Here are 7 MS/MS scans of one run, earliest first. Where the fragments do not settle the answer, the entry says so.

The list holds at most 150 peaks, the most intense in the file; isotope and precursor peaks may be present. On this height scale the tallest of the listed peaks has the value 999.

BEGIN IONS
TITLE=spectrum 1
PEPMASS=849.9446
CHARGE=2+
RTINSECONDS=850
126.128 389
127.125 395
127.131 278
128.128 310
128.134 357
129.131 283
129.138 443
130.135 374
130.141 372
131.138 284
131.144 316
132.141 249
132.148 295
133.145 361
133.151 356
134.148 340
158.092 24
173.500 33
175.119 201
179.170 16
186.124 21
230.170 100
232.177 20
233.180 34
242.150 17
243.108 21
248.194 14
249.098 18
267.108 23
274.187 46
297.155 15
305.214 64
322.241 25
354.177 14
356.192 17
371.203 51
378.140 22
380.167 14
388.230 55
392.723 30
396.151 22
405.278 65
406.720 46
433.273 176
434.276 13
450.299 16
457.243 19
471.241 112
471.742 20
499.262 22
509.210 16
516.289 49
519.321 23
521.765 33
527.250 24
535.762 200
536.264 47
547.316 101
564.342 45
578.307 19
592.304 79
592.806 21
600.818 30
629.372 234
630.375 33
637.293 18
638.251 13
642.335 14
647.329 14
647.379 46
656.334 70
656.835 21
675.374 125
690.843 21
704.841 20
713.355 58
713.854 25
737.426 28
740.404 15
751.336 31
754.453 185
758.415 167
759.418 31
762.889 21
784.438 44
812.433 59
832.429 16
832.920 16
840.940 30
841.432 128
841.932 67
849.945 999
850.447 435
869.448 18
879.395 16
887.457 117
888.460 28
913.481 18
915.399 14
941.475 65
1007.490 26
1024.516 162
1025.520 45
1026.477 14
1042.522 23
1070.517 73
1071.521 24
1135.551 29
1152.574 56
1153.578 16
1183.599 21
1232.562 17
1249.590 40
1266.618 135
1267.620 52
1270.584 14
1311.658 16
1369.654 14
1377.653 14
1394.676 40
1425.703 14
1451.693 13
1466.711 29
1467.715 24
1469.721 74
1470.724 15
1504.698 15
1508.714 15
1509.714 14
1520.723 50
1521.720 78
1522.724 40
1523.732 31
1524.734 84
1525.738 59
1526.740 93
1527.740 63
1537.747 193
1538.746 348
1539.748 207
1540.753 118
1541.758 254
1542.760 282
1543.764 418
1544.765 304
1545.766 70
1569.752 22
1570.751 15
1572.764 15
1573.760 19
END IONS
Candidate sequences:
#1 (tmtpro)-QNQHEELQNVR: high
Modifications: a TMTpro tag on the N-terminus | Mass error: -1.4 ppm | Bonds covered: 10 of 10 | Residues whose order the peaks leave open: none
Peaks accounted for:
  175.119 y1
  274.187 y2
  388.230 y3
  516.289 y4
  629.372 y5
  758.415 y6
  887.457 y7
  1024.516 y8
  1152.574 y9
  1266.618 y10
  433.273 b1
  547.316 b2
  675.374 b3
  812.433 b4
  941.475 b5
  471.241 b5++
  1070.517 b6
  535.762 b6++
  1183.599 b7
  592.304 b7++
  1311.658 b8
  656.334 b8++
  1425.703 b9
  713.355 b9++
  762.889 b10++
  158.092 y1-NH3
  371.203 y3-NH3
  499.262 y4-NH3
  740.404 y6-H2O
  869.448 y7-H2O
  1007.490 y8-NH3
  1135.551 y9-NH3
  1249.590 y10-NH3
  527.250 b6-NH3++
  647.329 b8-H2O++
  704.841 b9-NH3++
  405.278 a1
  519.321 a2
  647.379 a3
  784.438 a4
  913.481 a5
  1042.522 a6
  840.940 prec-H2O++
  841.432 prec-NH3++
  849.945 prec++
  242.150 LQ internal
  243.108 NQ internal
  249.098 HE-H2O internal
  267.108 HE internal
  356.192 LQN internal
  378.140 HEE-H2O internal
  380.167 NQH internal
  396.151 HEE internal
  509.210 NQHE internal
  305.214 intact tag
  126.128 tag reporter
  127.125 tag reporter
  127.131 tag reporter
  128.128 tag reporter
  128.134 tag reporter
  129.131 tag reporter
  129.138 tag reporter
  130.135 tag reporter
  130.141 tag reporter
  131.138 tag reporter
  131.144 tag reporter
  132.141 tag reporter
  132.148 tag reporter
  133.145 tag reporter
  133.151 tag reporter
  134.148 tag reporter
  434.276 b1 iso1
  471.742 b5++ iso1
  536.264 b6++ iso1
  592.806 b7++ iso1
  630.375 y5 iso1
  656.835 b8++ iso1
  713.854 b9++ iso1
  759.418 y6 iso1
  841.932 prec-NH3++ iso1
  850.447 prec++ iso1
  888.460 y7 iso1
  1025.520 y8 iso1
  1071.521 b6 iso1
  1153.578 y9 iso1
  1267.620 y10 iso1

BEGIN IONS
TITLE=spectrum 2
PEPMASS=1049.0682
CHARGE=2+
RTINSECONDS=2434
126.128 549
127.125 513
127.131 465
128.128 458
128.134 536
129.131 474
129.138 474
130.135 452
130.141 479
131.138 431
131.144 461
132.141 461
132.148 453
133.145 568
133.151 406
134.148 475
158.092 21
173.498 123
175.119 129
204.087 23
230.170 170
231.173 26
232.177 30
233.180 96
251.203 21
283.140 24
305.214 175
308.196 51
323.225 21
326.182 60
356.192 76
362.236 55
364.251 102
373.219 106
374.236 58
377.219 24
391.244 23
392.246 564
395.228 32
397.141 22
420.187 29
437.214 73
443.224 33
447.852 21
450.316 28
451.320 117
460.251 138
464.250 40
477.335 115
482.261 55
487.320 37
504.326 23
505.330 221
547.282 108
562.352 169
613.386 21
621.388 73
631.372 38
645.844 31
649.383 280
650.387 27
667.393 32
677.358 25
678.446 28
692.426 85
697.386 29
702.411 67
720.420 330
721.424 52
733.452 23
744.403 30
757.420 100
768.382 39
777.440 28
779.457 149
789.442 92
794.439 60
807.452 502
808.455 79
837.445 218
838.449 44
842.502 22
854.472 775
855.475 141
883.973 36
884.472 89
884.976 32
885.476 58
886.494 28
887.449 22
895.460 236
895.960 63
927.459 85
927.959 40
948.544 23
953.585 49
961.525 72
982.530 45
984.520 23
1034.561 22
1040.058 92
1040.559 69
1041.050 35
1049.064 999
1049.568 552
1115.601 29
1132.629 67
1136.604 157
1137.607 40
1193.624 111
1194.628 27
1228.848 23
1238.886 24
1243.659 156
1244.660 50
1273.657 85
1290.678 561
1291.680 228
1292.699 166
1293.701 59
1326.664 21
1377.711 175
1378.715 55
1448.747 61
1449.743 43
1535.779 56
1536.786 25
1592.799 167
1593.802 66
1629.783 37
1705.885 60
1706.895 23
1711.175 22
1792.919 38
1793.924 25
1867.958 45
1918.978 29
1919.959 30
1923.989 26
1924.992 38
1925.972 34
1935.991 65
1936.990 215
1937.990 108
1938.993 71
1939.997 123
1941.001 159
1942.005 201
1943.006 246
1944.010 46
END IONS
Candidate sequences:
#1 (tmtpro)-SIGSASPGPGQPPLSSPTR: high
Modifications: a TMTpro tag on the N-terminus | Mass error: +1.5 ppm | Bonds covered: 15 of 18 | Protein's organism: Rattus norvegicus | Residues whose order the peaks leave open: P9-G10, P13-L14, P17-T18
Peaks accounted for:
  175.119 y1
  373.219 y3
  460.251 y4
  547.282 y5
  757.420 y7
  854.472 y8
  982.530 y9
  1136.604 y11
  1193.624 y12
  1290.678 y13
  645.844 y13++
  1377.711 y14
  1448.747 y15
  1535.779 y16
  1592.799 y17
  1705.885 y18
  392.246 b1
  505.330 b2
  562.352 b3
  649.383 b4
  720.420 b5
  807.452 b6
  961.525 b8
  1115.601 b10
  1243.659 b11
  158.092 y1-NH3
  356.192 y3-NH3
  443.224 y4-NH3
  837.445 y8-NH3
  1273.657 y13-NH3
  487.320 b2-H2O
  631.372 b4-H2O
  702.411 b5-H2O
  789.442 b6-H2O
  886.494 b7-H2O
  364.251 a1
  477.335 a2
  621.388 a4
  692.426 a5
  779.457 a6
  1040.058 prec-H2O++
  1049.064 prec++
  283.140 PGQ internal
  308.196 PPL internal
  395.228 PPLS internal
  437.214 PGPGQ internal
  482.261 PPLSS internal
  305.214 intact tag
  126.128 tag reporter
  127.125 tag reporter
  127.131 tag reporter
  128.128 tag reporter
  128.134 tag reporter
  129.131 tag reporter
  129.138 tag reporter
  130.135 tag reporter
  130.141 tag reporter
  131.138 tag reporter
  131.144 tag reporter
  132.141 tag reporter
  132.148 tag reporter
  133.145 tag reporter
  133.151 tag reporter
  134.148 tag reporter
  650.387 b4 iso1
  721.424 b5 iso1
  808.455 b6 iso1
  838.449 y8-NH3 iso1
  855.475 y8 iso1
  1040.559 prec-H2O++ iso1
  1049.568 prec++ iso1
  1137.607 y11 iso1
  1194.628 y12 iso1
  1244.660 b11 iso1
  1291.680 y13 iso1
  1378.715 y14 iso1
  1449.743 y15 iso1
  1536.786 y16 iso1
  1593.802 y17 iso1
  1706.895 y18 iso1

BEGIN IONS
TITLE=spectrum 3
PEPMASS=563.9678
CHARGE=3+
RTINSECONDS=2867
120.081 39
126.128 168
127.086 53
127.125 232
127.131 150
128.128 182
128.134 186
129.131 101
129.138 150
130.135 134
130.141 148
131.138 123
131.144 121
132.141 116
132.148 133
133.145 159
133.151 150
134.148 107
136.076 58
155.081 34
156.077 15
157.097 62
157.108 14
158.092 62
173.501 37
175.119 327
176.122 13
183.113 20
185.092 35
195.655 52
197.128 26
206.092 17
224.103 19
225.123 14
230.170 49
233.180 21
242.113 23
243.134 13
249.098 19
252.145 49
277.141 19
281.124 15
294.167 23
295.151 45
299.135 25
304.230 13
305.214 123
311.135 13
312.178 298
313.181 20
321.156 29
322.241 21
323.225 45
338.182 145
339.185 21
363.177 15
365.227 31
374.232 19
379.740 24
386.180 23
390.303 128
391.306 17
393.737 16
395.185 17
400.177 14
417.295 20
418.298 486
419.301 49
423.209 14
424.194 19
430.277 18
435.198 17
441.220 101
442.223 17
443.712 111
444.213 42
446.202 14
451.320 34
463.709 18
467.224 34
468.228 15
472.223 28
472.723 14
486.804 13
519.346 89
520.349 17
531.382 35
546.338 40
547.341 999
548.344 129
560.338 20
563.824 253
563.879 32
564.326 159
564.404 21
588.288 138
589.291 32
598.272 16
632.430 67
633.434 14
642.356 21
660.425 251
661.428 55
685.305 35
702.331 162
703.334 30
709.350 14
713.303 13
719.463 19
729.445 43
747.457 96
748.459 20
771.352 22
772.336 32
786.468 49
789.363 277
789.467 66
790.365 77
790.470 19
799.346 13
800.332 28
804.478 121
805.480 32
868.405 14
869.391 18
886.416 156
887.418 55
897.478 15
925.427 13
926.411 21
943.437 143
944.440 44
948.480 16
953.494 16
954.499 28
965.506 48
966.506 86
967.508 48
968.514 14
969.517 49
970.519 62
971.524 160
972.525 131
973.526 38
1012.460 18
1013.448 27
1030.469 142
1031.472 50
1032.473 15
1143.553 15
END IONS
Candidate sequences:
#1 (tmtpro)-IEISGPSNFEHR: high
Modifications: a TMTpro tag on the N-terminus | Mass error: +0.5 ppm | Bonds covered: 11 of 11 | Protein's organism: Rattus norvegicus | Residues whose order the peaks leave open: none
Peaks accounted for:
  175.119 y1
  312.178 y2
  441.220 y3
  588.288 y4
  702.331 y5
  789.363 y6
  395.185 y6++
  886.416 y7
  443.712 y7++
  943.437 y8
  472.223 y8++
  1030.469 y9
  1143.553 y10
  418.298 b1
  547.341 b2
  660.425 b3
  747.457 b4
  804.478 b5
  157.108 y1-H2O
  158.092 y1-NH3
  294.167 y2-H2O
  295.151 y2-NH3
  423.209 y3-H2O
  424.194 y3-NH3
  685.305 y5-NH3
  771.352 y6-H2O
  772.336 y6-NH3
  386.180 y6-H2O++
  868.405 y7-H2O
  869.391 y7-NH3
  435.198 y7-NH3++
  925.427 y8-H2O
  926.411 y8-NH3
  463.709 y8-NH3++
  1012.460 y9-H2O
  1013.448 y9-NH3
  729.445 b4-H2O
  786.468 b5-H2O
  390.303 a1
  519.346 a2
  632.430 a3
  719.463 a4
  127.086 GP-CO internal
  155.081 GP internal
  157.097 PS-CO internal
  185.092 PS internal
  224.103 SGP-H2O internal
  225.123 EI-H2O internal
  242.113 SGP internal
  243.134 EI internal
  281.124 PSN-H2O internal
  299.135 PSN internal
  446.202 PSNF internal
  120.081 Imm-F
  305.214 intact tag
  126.128 tag reporter
  127.125 tag reporter
  127.131 tag reporter
  128.128 tag reporter
  128.134 tag reporter
  129.131 tag reporter
  129.138 tag reporter
  130.135 tag reporter
  130.141 tag reporter
  131.138 tag reporter
  131.144 tag reporter
  132.141 tag reporter
  132.148 tag reporter
  133.145 tag reporter
  133.151 tag reporter
  134.148 tag reporter
  176.122 y1 iso1
  313.181 y2 iso1
  391.306 a1 iso1
  419.301 b1 iso1
  442.223 y3 iso1
  444.213 y7++ iso1
  472.723 y8++ iso1
  520.349 a2 iso1
  548.344 b2 iso1
  589.291 y4 iso1
  633.434 a3 iso1
  661.428 b3 iso1
  703.334 y5 iso1
  748.459 b4 iso1
  790.365 y6 iso1
  805.480 b5 iso1
  887.418 y7 iso1
  944.440 y8 iso1
  1031.472 y9 iso1
  1032.473 y9 iso2

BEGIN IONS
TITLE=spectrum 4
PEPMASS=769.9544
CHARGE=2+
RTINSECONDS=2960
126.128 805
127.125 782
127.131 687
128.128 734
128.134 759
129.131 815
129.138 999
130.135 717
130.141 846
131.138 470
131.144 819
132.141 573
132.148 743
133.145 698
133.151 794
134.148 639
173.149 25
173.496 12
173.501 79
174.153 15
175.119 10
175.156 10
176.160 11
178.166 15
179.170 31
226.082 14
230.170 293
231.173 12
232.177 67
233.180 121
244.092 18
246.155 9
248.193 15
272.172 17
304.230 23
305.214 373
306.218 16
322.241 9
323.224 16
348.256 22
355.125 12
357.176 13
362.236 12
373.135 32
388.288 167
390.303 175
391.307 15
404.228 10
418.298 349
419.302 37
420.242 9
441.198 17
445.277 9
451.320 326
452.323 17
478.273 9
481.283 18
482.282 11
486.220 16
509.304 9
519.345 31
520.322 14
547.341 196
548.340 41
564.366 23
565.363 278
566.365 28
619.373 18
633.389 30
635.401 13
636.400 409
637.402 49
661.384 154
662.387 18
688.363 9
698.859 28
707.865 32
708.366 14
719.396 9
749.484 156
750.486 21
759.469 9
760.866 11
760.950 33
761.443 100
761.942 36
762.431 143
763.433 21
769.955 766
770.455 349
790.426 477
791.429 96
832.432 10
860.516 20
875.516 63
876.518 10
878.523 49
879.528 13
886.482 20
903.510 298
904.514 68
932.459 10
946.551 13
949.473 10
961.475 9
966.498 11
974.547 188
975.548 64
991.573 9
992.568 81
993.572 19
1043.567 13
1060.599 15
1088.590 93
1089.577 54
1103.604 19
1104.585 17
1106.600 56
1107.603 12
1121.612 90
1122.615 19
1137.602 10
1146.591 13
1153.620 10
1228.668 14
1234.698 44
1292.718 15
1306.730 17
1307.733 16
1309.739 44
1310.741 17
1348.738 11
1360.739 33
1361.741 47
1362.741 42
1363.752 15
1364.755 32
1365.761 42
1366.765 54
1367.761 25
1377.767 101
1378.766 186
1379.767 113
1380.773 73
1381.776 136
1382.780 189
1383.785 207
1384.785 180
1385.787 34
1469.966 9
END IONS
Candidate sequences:
#1 (tmtpro)-LENEIANK(tmtpro): low
#2 (tmtpro)-LENELANK(tmtpro): low
I/L variants: identical fragment masses.
Peaks accounted for (first sequence):
  451.320 y1
  565.363 y2
  636.400 y3
  749.484 y4
  878.523 y5
  992.568 y6
  1121.612 y7
  418.298 b1
  547.341 b2
  661.384 b3
  790.426 b4
  903.510 b5
  974.547 b6
  1088.590 b7
  619.373 y3-NH3
  860.516 y5-H2O
  1103.604 y7-H2O
  1104.585 y7-NH3
  886.482 b5-NH3
  390.303 a1
  519.345 a2
  633.389 a3
  762.431 a4
  875.516 a5
  946.551 a6
  1060.599 a7
  760.950 prec-H2O++
  761.443 prec-NH3++
  769.955 prec++
  226.082 EN-H2O internal
  244.092 EN internal
  355.125 ENE-H2O internal
  357.176 NEI internal
  373.135 ENE internal
  486.220 ENEI internal
  305.214 intact tag
  126.128 tag reporter
  127.125 tag reporter
  127.131 tag reporter
  128.128 tag reporter
  128.134 tag reporter
  129.131 tag reporter
  129.138 tag reporter
  130.135 tag reporter
  130.141 tag reporter
  131.138 tag reporter
  131.144 tag reporter
  132.141 tag reporter
  132.148 tag reporter
  133.145 tag reporter
  133.151 tag reporter
  134.148 tag reporter
  306.218 intact tag iso1
  391.307 a1 iso1
  419.302 b1 iso1
  452.323 y1 iso1
  548.340 b2 iso1
  566.365 y2 iso1
  637.402 y3 iso1
  662.387 b3 iso1
  750.486 y4 iso1
  761.942 prec-NH3++ iso1
  763.433 a4 iso1
  770.455 prec++ iso1
  791.429 b4 iso1
  876.518 a5 iso1
  879.528 y5 iso1
  904.514 b5 iso1
  975.548 b6 iso1
  993.572 y6 iso1
  1122.615 y7 iso1

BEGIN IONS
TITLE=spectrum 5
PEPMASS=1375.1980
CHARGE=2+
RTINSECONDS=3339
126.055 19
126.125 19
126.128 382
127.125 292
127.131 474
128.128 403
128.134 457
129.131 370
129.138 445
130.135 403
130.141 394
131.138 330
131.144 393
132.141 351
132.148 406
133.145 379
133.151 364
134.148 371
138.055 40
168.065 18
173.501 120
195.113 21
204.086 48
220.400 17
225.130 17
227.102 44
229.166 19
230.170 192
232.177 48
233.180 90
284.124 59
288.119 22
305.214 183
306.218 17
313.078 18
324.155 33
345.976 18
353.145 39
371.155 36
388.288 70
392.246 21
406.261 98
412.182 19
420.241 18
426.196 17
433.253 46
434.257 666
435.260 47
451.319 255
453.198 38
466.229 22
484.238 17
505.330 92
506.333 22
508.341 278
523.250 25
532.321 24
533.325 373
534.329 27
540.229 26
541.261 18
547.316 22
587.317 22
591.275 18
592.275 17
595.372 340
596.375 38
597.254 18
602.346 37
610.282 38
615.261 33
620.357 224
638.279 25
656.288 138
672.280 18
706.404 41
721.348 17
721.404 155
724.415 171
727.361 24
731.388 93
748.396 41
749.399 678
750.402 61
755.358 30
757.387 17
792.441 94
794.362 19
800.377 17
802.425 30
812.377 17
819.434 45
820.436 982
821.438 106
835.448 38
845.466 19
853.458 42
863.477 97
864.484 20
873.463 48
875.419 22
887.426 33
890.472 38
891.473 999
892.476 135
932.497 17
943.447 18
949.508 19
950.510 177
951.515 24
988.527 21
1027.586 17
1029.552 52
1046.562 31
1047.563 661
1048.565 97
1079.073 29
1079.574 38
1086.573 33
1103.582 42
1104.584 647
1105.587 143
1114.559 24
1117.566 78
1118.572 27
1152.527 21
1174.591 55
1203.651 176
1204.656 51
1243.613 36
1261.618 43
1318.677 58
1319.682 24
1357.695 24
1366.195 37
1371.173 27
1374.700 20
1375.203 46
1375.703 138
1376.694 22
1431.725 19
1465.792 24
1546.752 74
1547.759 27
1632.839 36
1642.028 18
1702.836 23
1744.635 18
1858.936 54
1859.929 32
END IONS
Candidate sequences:
#1 (tmtpro)-EVSEAAPEGSLGDVGPPEESGK(tmtpro): high
Modifications: a TMTpro tag on the N-terminus and a TMTpro tag on K22 | Mass error: -5.0 ppm | Bonds covered: 20 of 21 | Protein's organism: Rattus norvegicus | Residues whose order the peaks leave open: L11-G12
Peaks accounted for:
  451.319 y1
  508.341 y2
  595.372 y3
  724.415 y4
  853.458 y5
  950.510 y6
  1047.563 y7
  1104.584 y8
  1203.651 y9
  1318.677 y10
  1632.839 y14
  1858.936 y16
  434.257 b1
  533.325 b2
  620.357 b3
  749.399 b4
  820.436 b5
  891.473 b6
  988.527 b7
  1117.566 b8
  1174.591 b9
  1261.618 b10
  1431.725 b12
  1546.752 b13
  1702.836 b15
  706.404 y4-H2O
  835.448 y5-H2O
  932.497 y6-H2O
  1029.552 y7-H2O
  1086.573 y8-H2O
  1357.695 y11-H2O
  602.346 b3-H2O
  731.388 b4-H2O
  802.425 b5-H2O
  873.463 b6-H2O
  1243.613 b10-H2O
  406.261 a1
  505.330 a2
  721.404 a4
  792.441 a5
  863.477 a6
  1366.195 prec-H2O++
  1375.203 prec++
  195.113 PP internal
  227.102 PE internal
  284.124 PEG internal
  288.119 SEA internal
  324.155 PPE internal
  371.155 PEGS internal
  453.198 PPEE internal
  484.238 PEGSL internal
  540.229 PPEES internal
  541.261 PEGSLG internal
  597.254 PPEESG internal
  305.214 intact tag
  126.125 tag reporter
  126.128 tag reporter
  127.125 tag reporter
  127.131 tag reporter
  128.128 tag reporter
  128.134 tag reporter
  129.131 tag reporter
  129.138 tag reporter
  130.135 tag reporter
  130.141 tag reporter
  131.138 tag reporter
  131.144 tag reporter
  132.141 tag reporter
  132.148 tag reporter
  133.145 tag reporter
  133.151 tag reporter
  134.148 tag reporter
  306.218 intact tag iso1
  435.260 b1 iso1
  506.333 a2 iso1
  534.329 b2 iso1
  596.375 y3 iso1
  750.402 b4 iso1
  821.438 b5 iso1
  864.484 a6 iso1
  892.476 b6 iso1
  951.515 y6 iso1
  1048.565 y7 iso1
  1105.587 y8 iso1
  1118.572 b8 iso1
  1204.656 y9 iso1
  1319.682 y10 iso1
  1375.703 prec++ iso1
  1547.759 b13 iso1
  1859.929 y16 iso1

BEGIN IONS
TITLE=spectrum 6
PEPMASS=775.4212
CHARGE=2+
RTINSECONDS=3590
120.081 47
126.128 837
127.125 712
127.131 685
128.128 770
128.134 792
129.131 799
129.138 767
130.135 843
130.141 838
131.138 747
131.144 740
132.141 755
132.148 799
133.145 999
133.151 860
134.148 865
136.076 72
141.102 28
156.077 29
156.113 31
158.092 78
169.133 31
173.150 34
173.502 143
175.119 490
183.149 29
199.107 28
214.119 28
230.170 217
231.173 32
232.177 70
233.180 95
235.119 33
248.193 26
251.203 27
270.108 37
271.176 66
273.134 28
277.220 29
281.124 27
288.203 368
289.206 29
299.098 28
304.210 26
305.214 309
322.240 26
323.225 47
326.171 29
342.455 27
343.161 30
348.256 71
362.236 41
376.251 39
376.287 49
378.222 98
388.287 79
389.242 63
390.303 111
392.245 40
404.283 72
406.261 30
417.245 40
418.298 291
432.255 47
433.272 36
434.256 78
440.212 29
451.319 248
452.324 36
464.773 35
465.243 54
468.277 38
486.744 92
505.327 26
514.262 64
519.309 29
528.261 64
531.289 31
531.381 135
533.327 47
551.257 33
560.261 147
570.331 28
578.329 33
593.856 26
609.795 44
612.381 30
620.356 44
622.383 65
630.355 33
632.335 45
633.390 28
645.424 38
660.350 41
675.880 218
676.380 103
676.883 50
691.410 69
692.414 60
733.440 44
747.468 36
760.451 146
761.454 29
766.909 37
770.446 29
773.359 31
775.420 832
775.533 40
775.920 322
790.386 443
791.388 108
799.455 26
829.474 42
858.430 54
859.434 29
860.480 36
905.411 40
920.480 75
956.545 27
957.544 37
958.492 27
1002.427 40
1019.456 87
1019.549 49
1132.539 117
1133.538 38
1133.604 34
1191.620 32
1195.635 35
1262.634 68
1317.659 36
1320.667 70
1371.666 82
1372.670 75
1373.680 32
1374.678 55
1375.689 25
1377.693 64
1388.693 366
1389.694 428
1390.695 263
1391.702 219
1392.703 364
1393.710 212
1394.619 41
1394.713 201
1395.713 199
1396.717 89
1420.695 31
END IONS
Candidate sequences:
#1 (tmtpro)-LINDC(cam)VNELR: high
Modifications: a TMTpro tag on the N-terminus and carbamidomethylation on C5 | Mass error: +1.5 ppm | Bonds covered: 9 of 9 | Protein's organism: Rattus norvegicus | Residues whose order the peaks leave open: none
Peaks accounted for:
  175.119 y1
  288.203 y2
  417.245 y3
  531.289 y4
  630.355 y5
  790.386 y6
  905.411 y7
  1019.456 y8
  1132.539 y9
  418.298 b1
  531.381 b2
  645.424 b3
  760.451 b4
  920.480 b5
  1019.549 b6
  1262.634 b8
  158.092 y1-NH3
  271.176 y2-NH3
  514.262 y4-NH3
  773.359 y6-NH3
  1002.427 y8-NH3
  390.303 a1
  766.909 prec-NH3++
  775.420 prec++
  343.161 IND internal
  305.214 intact tag
  126.128 tag reporter
  127.125 tag reporter
  127.131 tag reporter
  128.128 tag reporter
  128.134 tag reporter
  129.131 tag reporter
  129.138 tag reporter
  130.135 tag reporter
  130.141 tag reporter
  131.138 tag reporter
  131.144 tag reporter
  132.141 tag reporter
  132.148 tag reporter
  133.145 tag reporter
  133.151 tag reporter
  134.148 tag reporter
  289.206 y2 iso1
  761.454 b4 iso1
  775.920 prec++ iso1
  791.388 y6 iso1
  1133.538 y9 iso1

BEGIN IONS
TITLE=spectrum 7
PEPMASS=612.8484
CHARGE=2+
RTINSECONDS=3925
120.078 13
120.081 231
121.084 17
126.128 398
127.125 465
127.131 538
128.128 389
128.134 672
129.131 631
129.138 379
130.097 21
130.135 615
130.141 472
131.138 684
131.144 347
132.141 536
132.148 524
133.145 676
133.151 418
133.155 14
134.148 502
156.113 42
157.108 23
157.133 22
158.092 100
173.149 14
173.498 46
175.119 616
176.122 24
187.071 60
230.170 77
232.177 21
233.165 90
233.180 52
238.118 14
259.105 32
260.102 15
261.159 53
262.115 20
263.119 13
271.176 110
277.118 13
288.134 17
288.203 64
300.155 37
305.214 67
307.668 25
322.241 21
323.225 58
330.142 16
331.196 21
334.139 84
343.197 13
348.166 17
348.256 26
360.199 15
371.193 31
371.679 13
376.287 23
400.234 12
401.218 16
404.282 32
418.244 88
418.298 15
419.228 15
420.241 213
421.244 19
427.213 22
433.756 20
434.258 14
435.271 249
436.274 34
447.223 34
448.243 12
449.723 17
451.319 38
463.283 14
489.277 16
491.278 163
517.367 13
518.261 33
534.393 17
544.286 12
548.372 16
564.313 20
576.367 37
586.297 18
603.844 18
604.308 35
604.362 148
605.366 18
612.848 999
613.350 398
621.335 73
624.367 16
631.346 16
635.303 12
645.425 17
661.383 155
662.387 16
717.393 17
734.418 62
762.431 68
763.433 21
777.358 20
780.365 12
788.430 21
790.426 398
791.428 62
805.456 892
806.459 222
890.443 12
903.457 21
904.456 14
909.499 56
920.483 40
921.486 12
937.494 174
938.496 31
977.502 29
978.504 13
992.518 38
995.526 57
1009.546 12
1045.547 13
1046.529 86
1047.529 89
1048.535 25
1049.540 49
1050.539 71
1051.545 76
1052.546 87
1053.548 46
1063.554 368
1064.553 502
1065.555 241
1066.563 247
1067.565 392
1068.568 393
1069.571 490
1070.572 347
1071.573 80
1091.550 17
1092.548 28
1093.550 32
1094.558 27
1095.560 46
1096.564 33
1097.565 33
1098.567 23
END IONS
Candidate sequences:
#1 (tmtpro)-DAIGEFIR: high
Modifications: a TMTpro tag on the N-terminus | Mass error: -1.0 ppm | Bonds covered: 7 of 7 | Protein's organism: Rattus norvegicus | Residues whose order the peaks leave open: none
Peaks accounted for:
  175.119 y1
  288.203 y2
  435.271 y3
  564.313 y4
  621.335 y5
  734.418 y6
  805.456 y7
  420.241 b1
  491.278 b2
  604.362 b3
  661.383 b4
  790.426 b5
  937.494 b6
  157.108 y1-H2O
  158.092 y1-NH3
  271.176 y2-NH3
  418.244 y3-NH3
  604.308 y5-NH3
  717.393 y6-NH3
  788.430 y7-NH3
  463.283 a2
  576.367 a3
  762.431 a5
  909.499 a6
  603.844 prec-H2O++
  612.848 prec++
  187.071 GE internal
  233.165 FI-CO internal
  259.105 EF-H2O internal
  261.159 FI internal
  277.118 EF internal
  300.155 IGE internal
  334.139 GEF internal
  371.193 AIGE internal
  447.223 IGEF internal
  120.081 Imm-F
  305.214 intact tag
  126.128 tag reporter
  127.125 tag reporter
  127.131 tag reporter
  128.128 tag reporter
  128.134 tag reporter
  129.131 tag reporter
  129.138 tag reporter
  130.135 tag reporter
  130.141 tag reporter
  131.138 tag reporter
  131.144 tag reporter
  132.141 tag reporter
  132.148 tag reporter
  133.145 tag reporter
  133.151 tag reporter
  133.155 tag reporter
  134.148 tag reporter
  121.084 Imm-F iso1
  176.122 y1 iso1
  421.244 b1 iso1
  436.274 y3 iso1
  605.366 b3 iso1
  613.350 prec++ iso1
  662.387 b4 iso1
  763.433 a5 iso1
  791.428 b5 iso1
  806.459 y7 iso1
  938.496 b6 iso1

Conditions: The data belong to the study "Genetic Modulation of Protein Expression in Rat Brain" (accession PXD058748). The sample was prepared from Rattus norvegicus. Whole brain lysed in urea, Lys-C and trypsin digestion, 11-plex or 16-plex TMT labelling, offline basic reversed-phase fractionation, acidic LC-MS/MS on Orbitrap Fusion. Sample details: material: whole brain. Digestion was done with trypsin. Acquisition: HCD on Orbitrap Fusion.